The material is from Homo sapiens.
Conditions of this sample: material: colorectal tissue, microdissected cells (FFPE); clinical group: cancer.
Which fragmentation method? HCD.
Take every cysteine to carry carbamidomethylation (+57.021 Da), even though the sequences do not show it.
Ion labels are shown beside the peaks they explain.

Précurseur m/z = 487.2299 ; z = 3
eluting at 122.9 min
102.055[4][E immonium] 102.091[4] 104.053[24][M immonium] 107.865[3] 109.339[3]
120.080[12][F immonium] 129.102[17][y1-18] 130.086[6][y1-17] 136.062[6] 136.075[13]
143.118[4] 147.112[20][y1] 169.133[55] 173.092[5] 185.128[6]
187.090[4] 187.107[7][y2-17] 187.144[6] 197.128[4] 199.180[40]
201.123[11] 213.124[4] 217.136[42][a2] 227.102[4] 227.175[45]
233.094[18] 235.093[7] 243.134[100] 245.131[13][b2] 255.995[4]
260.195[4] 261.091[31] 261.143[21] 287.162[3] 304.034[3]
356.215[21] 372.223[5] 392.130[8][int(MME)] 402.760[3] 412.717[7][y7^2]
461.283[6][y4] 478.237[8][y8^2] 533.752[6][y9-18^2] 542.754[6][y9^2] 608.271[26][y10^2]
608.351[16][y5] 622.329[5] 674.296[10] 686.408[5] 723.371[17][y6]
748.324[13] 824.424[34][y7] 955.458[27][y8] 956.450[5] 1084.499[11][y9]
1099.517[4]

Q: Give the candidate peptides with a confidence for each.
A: IMMEMTDFTRGK 0.99

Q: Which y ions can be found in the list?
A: y1, y4, y5, y6, y7, y8, y9 and y10.

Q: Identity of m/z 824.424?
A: The ion at m/z 824.424 is y7, corresponding to the last 7 residues (TDFTRGK), charge 1+.

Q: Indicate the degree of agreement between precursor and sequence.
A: The expected m/z is 487.2296, making the error +0.6 ppm.